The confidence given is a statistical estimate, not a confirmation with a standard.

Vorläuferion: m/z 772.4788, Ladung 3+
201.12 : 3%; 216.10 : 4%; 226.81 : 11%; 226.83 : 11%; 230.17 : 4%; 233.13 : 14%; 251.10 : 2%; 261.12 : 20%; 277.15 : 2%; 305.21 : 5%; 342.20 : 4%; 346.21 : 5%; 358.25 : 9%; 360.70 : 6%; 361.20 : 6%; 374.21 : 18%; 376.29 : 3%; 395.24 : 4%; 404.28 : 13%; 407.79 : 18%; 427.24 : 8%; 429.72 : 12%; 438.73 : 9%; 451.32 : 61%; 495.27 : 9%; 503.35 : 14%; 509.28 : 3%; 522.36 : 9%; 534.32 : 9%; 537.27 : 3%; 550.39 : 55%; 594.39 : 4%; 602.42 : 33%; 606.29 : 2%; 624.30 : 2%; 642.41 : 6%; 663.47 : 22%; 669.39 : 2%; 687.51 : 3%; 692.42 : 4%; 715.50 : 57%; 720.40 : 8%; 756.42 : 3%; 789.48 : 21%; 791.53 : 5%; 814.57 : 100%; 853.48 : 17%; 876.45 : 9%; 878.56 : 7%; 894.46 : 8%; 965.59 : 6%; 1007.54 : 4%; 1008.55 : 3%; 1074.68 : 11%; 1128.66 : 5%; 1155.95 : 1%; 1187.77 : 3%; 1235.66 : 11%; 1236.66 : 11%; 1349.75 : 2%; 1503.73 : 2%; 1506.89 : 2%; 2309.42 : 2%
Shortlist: {"[TMTpro]-VVVIVPYIYSSQLVK[TMTpro]": 0.99}
Calculated mass: 2314.4161 Da; Precursor error: -0.7 ppm; Share of listed intensity explained: 64%; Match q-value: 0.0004; Protein: Uncharacterized protein (Bd3558, Q6MHI4); Location: 135-149; Species: Bdellovibrio bacteriovorus; Neutral mass: 2314.415 Da; Residues whose order the peaks leave open: P6-Y7
Labelled peaks:
- 451.32: y1 +K[TMTpro]
- 550.39: y2 +V
- 663.47: y3 +L
- 791.53: y4 +Q
- 878.56: y5 +S
- 965.59: y6 +S
- 1128.66: y7 +Y
- 404.28: b1 +[TMTpro]-V
- 503.35: b2 +V
- 602.42: b3 +V
- 715.50: b4 +I
- 814.57: b5 +V
- 1074.68: b7 +PY
- 1187.77: b8 +I
- 1506.89: b11-H2O
- 376.29: a1
- 687.51: a4
- 216.10: internal-SQ
- 233.13: internal-PY-CO
- 251.10: internal-YS
- 261.12: internal-PY
- 277.15: internal-YI
- 374.21: internal-PYI
- 537.27: internal-PYIY
- 624.30: internal-PYIYS
- 305.21: cleaved tag
Looks chimeric with: [TMTpro]-TGAWSSLLDIIPSM[Oxidation]AK[TMTpro]/3 at m/z 772.10, with y2 522.36, b3 534.32, y3 669.39, b4 720.40, y4 756.42, y5 853.48, b6 894.46, b9 1235.66

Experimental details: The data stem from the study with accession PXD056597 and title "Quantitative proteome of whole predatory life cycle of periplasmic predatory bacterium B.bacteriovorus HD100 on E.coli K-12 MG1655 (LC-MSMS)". organism=Bdellovibrio bacteriovorus HD100. Experimental condition: strain: HD100 and K-12 MG1655; material: cell pellet; genotype: wild type; medium: Ca/HEPES buffer. Digestion was done with trypsin. Instrument of acquisition: Orbitrap Fusion Lumos.